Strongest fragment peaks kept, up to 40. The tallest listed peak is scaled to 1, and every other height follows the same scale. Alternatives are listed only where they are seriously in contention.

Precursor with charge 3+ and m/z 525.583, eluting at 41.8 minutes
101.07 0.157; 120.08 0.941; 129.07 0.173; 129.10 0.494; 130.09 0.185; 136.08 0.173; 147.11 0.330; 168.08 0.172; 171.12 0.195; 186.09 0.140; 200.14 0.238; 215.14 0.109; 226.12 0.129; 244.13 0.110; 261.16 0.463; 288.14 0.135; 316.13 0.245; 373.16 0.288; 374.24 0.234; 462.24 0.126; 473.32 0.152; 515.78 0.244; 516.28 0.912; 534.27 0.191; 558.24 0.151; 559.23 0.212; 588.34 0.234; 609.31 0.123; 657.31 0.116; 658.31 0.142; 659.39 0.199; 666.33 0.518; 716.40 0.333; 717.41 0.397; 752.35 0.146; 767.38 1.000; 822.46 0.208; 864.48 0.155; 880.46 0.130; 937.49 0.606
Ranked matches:
  AGESYPERDFFEK (strong, 90%)
Mods: none; Chemical formula: C71H99N17O24; Monoisotopic mass: 1573.7049 Da; Explained intensity: 20%; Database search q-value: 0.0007; Species: Brochothrix thermosphacta; Residues the ladder does not order: E3-Y5, P6-E12
Fragment ions:
101.07 0.157 a2; 120.08 0.941 Imm-F; 129.07 0.173 b2; 129.10 0.494 ?; 130.09 0.185 y1-NH3; 136.08 0.173 Imm-Y; 147.11 0.330 y1; 168.08 0.172 ?; 171.12 0.195 ?; 186.09 0.140 ?; 200.14 0.238 ?; 215.14 0.109 ?; 226.12 0.129 ?; 244.13 0.110 ?; 261.16 0.463 ?; 288.14 0.135 ?; 316.13 0.245 ?; 373.16 0.288 ?; 374.24 0.234 ?; 462.24 0.126 ?; 473.32 0.152 ?; 515.78 0.244 ?; 516.28 0.912 ?; 534.27 0.191 y8^2; 558.24 0.151 ?; 559.23 0.212 ?; 588.34 0.234 ?; 609.31 0.123 ?; 657.31 0.116 ?; 658.31 0.142 ?; 659.39 0.199 ?; 666.33 0.518 ?; 716.40 0.333 ?; 717.41 0.397 ?; 752.35 0.146 y12^2; 767.38 1.000 ?; 822.46 0.208 ?; 864.48 0.155 ?; 880.46 0.130 ?; 937.49 0.606 ?

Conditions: Sample conditions: material: bacterial cells; medium: meat simulation medium; time: exponential growth phase. The protease here was trypsin. How were the spectra acquired? On Q Exactive HF-X, using HCD.